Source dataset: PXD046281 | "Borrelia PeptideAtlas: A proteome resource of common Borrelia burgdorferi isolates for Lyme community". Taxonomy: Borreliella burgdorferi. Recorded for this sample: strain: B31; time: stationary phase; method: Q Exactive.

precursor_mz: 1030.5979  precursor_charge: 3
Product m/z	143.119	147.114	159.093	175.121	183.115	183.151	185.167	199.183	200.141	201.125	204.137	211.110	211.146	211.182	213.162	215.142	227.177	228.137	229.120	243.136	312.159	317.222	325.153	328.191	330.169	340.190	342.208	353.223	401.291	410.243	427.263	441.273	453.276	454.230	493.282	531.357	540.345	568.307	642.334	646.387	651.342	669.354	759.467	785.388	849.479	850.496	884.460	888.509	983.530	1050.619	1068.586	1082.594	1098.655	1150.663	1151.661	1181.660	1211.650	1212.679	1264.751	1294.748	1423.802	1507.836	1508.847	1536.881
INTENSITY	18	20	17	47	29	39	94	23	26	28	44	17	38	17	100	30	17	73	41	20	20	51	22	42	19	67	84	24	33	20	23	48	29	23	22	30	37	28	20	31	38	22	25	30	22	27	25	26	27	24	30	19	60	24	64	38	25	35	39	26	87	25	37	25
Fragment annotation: 147.114 y1; 204.137 y2; 317.222 y3; 531.357 y5; 646.387 y6; 759.467 y7; 888.509 y8; 1098.655 y10; 1212.679 y11; 213.162 b2; 342.208 b3; 441.273 b4; 540.345 b5; 1068.586 b9; 1181.660 b10; 1294.748 b11; 1423.802 b12; 1536.881 b13; 185.167 a2; 183.151 internal PL-CO; 199.183 internal LL-CO; 200.141 internal IN-CO; 201.125 internal VE-CO; 211.110 internal VE-H2O; 211.146 internal PL; 215.142 internal TI; 227.177 internal LL; 228.137 internal IN; 229.120 internal VE; 243.136 internal LE; 312.159 internal IDT-H2O; 328.191 internal VEV; 330.169 internal IDT; 340.190 internal PLE; 427.263 internal VEVV; 453.276 internal PLEI; 454.230 internal NPLE; 493.282 internal EHLL; 568.307 internal PLEID; 669.354 internal PLEIDT
What it could be:
1) IVEVVVYEHLLEIINLNPLEIDTILGK selected as M+1, probability 70%
2) IVEVVVYEHLLEIIN(+0.98)LNPLEIDTILGK, probability 20%
Either deamidation, or the instrument picked a heavier isotope.
Measured neutral mass: 3088.772 Da (M+1 peak)